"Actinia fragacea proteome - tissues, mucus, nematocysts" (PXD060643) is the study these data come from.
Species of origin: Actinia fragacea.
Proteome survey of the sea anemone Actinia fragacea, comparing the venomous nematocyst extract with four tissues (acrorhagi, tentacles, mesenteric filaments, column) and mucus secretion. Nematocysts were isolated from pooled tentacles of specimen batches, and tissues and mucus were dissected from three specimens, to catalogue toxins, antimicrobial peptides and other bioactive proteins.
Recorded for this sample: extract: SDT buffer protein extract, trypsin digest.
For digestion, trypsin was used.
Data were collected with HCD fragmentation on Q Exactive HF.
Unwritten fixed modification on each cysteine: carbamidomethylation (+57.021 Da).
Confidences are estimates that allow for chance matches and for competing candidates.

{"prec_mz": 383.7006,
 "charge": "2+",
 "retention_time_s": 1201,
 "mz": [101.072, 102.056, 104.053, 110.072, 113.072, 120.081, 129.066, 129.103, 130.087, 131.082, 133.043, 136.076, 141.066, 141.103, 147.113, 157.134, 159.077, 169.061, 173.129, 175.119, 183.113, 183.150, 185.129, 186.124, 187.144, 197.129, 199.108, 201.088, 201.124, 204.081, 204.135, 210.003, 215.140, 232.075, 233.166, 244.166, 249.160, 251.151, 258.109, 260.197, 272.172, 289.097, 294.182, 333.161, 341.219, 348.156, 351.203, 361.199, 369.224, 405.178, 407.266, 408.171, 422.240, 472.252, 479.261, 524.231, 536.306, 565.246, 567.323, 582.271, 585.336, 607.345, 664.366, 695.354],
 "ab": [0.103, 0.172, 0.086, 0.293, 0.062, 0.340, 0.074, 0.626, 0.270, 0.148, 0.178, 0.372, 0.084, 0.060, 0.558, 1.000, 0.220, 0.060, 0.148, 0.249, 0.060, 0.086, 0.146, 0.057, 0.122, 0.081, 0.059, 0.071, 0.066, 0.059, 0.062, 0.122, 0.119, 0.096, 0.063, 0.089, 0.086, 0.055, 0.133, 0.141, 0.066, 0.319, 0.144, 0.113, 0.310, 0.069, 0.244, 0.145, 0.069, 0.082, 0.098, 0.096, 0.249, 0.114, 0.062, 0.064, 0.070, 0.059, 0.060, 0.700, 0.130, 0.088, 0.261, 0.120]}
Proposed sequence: ALCAGFK
Match confidence: confident
Also possible: none
Mods: only the fixed ones; Molecular formula: C34H55N9O9S; Calculated monoisotopic mass: 765.3843 Da; Mass error: +3.0 ppm; Cleavages seen: 6 of 6; Source protein: Transmembrane protease serine 9-like (LOC116291711, A0A6P8HQ32); Residues: 212-218
Identified fragments:
| m/z | ion |
|---|---|
| 147.11 | y1 |
| 294.18 | y2 |
| 351.20 | y3 |
| 422.24 | y4 |
| 582.27 | y5 |
| 695.35 | y6 |
| 185.13 | b2 |
| 129.10 | y1-18 |
| 130.09 | y1-17 |
| 565.25 | y5-17 |
| 157.13 | a2 |
| 289.10 | internal CAG |
| 120.08 | Imm-F |
| 133.04 | Imm-C(cam) |